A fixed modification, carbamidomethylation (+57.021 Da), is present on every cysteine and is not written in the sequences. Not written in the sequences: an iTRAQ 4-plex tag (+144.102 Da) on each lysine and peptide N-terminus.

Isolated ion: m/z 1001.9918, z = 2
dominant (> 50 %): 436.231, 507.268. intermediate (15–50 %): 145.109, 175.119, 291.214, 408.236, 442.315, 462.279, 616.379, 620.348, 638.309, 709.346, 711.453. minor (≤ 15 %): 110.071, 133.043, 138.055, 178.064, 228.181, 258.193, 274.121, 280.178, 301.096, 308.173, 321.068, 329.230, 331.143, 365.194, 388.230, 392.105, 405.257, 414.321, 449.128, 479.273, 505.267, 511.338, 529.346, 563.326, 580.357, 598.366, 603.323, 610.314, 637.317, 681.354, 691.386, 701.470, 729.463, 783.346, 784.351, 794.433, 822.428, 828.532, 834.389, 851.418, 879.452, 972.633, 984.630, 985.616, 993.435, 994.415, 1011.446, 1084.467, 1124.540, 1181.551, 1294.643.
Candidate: YGAAMALGICCAGTGNK
Confidence: near certain
Alternatives: none
Modifications: only the fixed ones
Molecular formula: C78[13C]6H139N23[15N]2O25S3
Error: +0.6 ppm
Matched intensity: 73%
Source protein: 26S proteasome non-ATPase regulatory subunit 1 (Psmd1, Q3TXS7)
Position in protein: 650-666
Organism: Mus musculus
Observed mass: 2001.969 Da
Order not fixed by the main ion series: none
Peak assignments:
291.214 y1 +K
405.257 y2 +N
462.279 y3 +G
563.326 y4 +T
620.348 y5 +G
691.386 y6 +A
851.418 y7 +C
1011.446 y8 +C
1124.540 y9 +I
1181.551 y10 +G
1294.643 y11 +L
308.173 b1 +Y
365.194 b2 +G
436.231 b3 +A
507.268 b4 +A
638.309 b5 +M
709.346 b6 +A
822.428 b7 +L
879.452 b8 +G
388.230 y2-NH3
603.323 y5-NH3
834.389 y7-NH3
993.435 y8-H2O
994.415 y8-NH3
280.178 a1
408.236 a3
479.273 a4
610.314 a5
681.354 a6
794.433 a7
274.121 IC internal
321.068 CC internal
331.143 GIC internal
392.105 CCA internal
449.128 CCAG internal
133.043 Imm-C(cam)
145.109 intact tag

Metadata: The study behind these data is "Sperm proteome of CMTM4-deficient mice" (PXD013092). This one is from Mus musculus. The sample: material: sperm; itraq mix: Cmtm4 knockout and wild type. For digestion, trypsin was used. The data come from Q Exactive.